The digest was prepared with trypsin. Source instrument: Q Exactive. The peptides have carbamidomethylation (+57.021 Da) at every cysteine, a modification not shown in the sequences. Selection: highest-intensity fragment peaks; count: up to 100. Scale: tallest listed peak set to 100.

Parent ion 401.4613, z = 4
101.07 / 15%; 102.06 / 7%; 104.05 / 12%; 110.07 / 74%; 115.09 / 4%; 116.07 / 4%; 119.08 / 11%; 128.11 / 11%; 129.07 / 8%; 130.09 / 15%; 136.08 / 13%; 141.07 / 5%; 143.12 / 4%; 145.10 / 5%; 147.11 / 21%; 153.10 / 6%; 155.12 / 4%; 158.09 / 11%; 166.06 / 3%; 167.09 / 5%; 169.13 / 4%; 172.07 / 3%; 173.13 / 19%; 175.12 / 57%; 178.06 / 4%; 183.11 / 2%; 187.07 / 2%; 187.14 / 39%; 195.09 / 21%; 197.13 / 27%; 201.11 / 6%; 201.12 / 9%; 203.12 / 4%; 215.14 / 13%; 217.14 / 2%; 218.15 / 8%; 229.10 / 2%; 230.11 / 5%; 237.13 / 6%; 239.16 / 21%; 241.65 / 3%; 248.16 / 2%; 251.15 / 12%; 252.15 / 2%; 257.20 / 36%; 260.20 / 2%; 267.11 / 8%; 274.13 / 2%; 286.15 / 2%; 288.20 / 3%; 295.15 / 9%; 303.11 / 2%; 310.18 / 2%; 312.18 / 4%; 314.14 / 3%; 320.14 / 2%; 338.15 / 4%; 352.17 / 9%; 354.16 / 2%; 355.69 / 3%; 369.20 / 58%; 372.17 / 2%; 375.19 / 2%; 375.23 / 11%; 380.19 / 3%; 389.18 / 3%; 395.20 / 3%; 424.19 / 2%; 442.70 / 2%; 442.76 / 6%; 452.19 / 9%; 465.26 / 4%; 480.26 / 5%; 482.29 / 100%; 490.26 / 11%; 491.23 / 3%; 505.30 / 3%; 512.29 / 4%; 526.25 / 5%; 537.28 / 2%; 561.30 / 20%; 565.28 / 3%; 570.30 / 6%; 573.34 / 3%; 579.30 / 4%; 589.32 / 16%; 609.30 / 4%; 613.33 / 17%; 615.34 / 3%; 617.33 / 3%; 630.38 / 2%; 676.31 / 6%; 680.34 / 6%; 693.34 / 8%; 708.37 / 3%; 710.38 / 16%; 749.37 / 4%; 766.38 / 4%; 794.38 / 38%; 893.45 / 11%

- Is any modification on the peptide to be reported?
  No reportable modification.

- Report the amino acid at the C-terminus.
  Arginine, i.e. R.

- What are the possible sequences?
  VTQLHEANPMLGHR (confident, 99%)

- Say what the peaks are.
  482.29 -> y(4), 110.07 -> Imm-H, 369.20 -> y(3), 175.12 -> y(1), 195.09 -> internal GH, 173.13 -> a(2), 613.33 -> y(5), 710.38 -> y(6), 101.07 -> Imm-Q, 104.05 -> Imm-M, 251.15 -> internal LH, 893.45 -> b(8), 158.09 -> y(1)-NH3, 295.15 -> y(2)-NH3, 452.19 -> internal HEAN, 201.12 -> b(2), 352.17 -> y(3)-NH3, 267.11 -> internal HE, 102.06 -> Imm-E, 201.11 -> internal PM-CO, 480.26 -> internal TQLH, 167.09 -> internal GH-CO, 230.11 -> internal TQ, 465.26 -> y(4)-NH3, 609.30 -> b(11)-NH3++, 312.18 -> y(2), 338.15 -> internal HEA, 380.19 -> internal LHE, 355.69 -> y(6)++, 708.37 -> b(6), 241.65 -> y(4)++, 320.14 -> internal HEA-H2O, 183.11 -> b(2)-H2O, 229.10 -> internal PM